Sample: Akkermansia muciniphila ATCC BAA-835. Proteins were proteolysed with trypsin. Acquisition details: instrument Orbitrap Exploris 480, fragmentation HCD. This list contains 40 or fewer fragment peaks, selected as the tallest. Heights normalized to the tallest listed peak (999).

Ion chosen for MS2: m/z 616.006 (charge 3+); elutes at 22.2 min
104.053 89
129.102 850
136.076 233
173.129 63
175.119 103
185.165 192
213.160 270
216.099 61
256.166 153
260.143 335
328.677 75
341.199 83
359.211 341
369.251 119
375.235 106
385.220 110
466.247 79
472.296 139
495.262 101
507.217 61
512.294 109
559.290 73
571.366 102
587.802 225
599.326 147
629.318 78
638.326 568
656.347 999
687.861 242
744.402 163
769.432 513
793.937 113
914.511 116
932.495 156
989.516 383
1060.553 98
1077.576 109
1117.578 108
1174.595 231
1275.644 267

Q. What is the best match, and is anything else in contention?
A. MKVLVTGGAGYIGSHTVR [firm]

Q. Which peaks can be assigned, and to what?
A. 175.119 y1+, 375.235 y3+, 512.294 y4+, 599.326 y5+, 656.347 y6+, 328.677 y6++, 769.432 y7+, 385.220 y7++, 932.495 y8+, 989.516 y9+, 495.262 y9++, 1060.553 y10+, 1117.578 y11+, 559.290 y11++, 1174.595 y12+, 587.802 y12++, 1275.644 y13+, 638.326 y13++, 687.861 y14++, 744.402 y15++, 793.937 y16++, 260.143 b2+, 359.211 b3+, 472.296 b4+, 571.366 b5+, 914.511 b10+, 1077.576 b11+, 629.318 y13-H2O++, 341.199 b3-H2O+, 185.165 internal-VL-CO, 213.160 internal-VL, 216.099 internal-TGG, 104.053 imm. M, 136.076 imm. Y

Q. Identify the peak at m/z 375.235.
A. m/z 375.235 represents y3+, namely the last 3 residues (TVR), charge 1+.

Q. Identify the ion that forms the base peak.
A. The peak at m/z 656.347 comes from y6+, that is, the last 6 residues (GSHTVR), charge 1+.

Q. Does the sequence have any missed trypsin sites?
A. Number missed: 1, directly after K2.